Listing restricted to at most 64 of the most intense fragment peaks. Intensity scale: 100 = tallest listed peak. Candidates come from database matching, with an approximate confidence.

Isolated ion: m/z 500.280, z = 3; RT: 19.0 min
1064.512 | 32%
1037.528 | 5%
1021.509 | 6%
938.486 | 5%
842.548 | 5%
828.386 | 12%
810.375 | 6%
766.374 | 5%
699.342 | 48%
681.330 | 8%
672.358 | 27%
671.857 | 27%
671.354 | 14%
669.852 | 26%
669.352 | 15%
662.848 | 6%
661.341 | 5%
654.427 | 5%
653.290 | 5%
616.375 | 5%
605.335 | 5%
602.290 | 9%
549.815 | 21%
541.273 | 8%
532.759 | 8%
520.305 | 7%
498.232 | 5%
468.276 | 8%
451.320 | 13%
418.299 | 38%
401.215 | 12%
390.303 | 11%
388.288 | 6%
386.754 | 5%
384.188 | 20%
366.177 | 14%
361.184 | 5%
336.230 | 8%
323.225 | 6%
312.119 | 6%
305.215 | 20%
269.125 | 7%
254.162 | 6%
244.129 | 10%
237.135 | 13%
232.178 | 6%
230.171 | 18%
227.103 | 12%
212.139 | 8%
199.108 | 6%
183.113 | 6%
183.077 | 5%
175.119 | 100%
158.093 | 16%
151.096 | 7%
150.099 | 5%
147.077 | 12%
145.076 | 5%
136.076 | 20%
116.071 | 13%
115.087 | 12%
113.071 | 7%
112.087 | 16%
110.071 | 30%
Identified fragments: 175.12 (y1) | 401.22 (y3) | 602.29 (y5) | 699.34 (y6) | 828.39 (y7) | 541.27 (y9 2+) | 361.18 (y9 3+) | 418.30 (b1) | 336.23 (b3 2+) | 549.82 (b7 2+) | 158.09 (y1-NH3) | 384.19 (y3-NH3) | 498.23 (y4-NH3) | 681.33 (y6-H2O) | 810.38 (y7-H2O) | 1064.51 (y9-NH3) | 532.76 (y9-NH3 2+) | 654.43 (b3-NH3) | 390.30 (a1) | 199.11 (int. EP-CO) | 227.10 (int. EP) | 254.16 (int. PR) | 112.09 (imm. R-NH3) | 305.22 (whole tag)
Peptide: [TMTpro]-LPREPSNPER
Match confidence: confident
Modifications: a TMTpro tag on the N-terminus
Matched intensity: 52%
Cleavages seen: 6 of 9
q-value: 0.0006
Observed mass: 1497.818 Da
Order not shown by the fragments: P2-R3, S6-N7, P8-E9

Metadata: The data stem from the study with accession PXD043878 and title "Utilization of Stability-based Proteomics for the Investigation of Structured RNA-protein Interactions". The sample under study is from Homo sapiens. The sample: strain: LNCaP; material: nuclear lysate. The proteins had been digested by trypsin. Mass spectrometer: Orbitrap Exploris 480. Fragmentation method: HCD.